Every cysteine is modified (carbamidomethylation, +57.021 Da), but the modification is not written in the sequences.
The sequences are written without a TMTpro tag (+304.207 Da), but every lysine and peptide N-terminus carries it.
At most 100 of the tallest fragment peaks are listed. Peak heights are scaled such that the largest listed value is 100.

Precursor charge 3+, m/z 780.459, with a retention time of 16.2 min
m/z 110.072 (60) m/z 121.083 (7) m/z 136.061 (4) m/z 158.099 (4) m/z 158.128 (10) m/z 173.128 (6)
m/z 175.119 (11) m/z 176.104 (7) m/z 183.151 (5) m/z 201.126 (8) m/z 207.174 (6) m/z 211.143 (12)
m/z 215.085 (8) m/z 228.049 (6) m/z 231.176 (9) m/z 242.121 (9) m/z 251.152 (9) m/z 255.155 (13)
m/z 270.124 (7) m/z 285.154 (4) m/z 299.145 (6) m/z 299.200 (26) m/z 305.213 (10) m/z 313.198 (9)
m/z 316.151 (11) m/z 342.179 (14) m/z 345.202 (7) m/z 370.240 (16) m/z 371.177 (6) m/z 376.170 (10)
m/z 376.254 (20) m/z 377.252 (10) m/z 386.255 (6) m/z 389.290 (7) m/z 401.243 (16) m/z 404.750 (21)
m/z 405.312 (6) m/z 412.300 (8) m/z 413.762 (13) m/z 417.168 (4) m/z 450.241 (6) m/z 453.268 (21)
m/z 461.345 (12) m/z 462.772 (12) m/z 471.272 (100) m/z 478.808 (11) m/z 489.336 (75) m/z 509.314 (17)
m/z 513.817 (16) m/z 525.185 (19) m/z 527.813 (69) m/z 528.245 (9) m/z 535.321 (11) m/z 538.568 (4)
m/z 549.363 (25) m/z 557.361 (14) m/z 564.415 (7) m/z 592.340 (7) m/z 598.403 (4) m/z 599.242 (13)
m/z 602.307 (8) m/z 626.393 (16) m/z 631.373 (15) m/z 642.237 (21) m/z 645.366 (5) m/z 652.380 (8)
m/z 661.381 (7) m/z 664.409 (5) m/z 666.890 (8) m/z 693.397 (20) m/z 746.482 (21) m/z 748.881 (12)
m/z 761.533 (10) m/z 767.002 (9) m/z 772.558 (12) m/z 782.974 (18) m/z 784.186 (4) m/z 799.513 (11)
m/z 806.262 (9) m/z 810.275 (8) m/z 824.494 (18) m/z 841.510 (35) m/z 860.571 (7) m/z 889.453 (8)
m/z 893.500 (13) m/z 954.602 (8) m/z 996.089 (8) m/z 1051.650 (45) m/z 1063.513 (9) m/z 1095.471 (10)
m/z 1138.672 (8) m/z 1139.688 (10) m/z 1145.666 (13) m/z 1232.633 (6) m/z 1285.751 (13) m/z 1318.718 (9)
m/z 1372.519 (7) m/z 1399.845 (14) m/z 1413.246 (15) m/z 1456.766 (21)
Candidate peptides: {"ALHLSDLFSPLPILELTR": "almost certain"}
PTMs: only the fixed ones; Theoretical neutral mass: 2338.3585 Da; Neutral mass: 2338.355 Da
Matched peaks:
175.119  y1
631.373  y5
841.510  y7
954.602  y8
1051.650  y9
1138.672  y10
1285.751  y11
376.254  b1
489.336  b2
626.393  b3
370.240  b4^2+
413.762  b5^2+
471.272  b6^2+
527.813  b7^2+
693.397  b10^2+
824.494  y7-NH3
404.750  b5-H2O^2+
592.340  b8-H2O^2+
461.345  a2
598.403  a3
183.151  PL-CO internal
211.143  PL internal
251.152  LH internal
316.151  LSD internal
453.268  PILE internal
110.072  imm H
305.213  intact tag

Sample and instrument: Species sampled: Homo sapiens. The sample: run type: fraction series; material: spinal cord tissue; extract: high-pH reversed-phase peptide fraction; fraction: 43. Proteins were cut into peptides with trypsin. Instrument: Orbitrap Astral (fragmentation by HCD).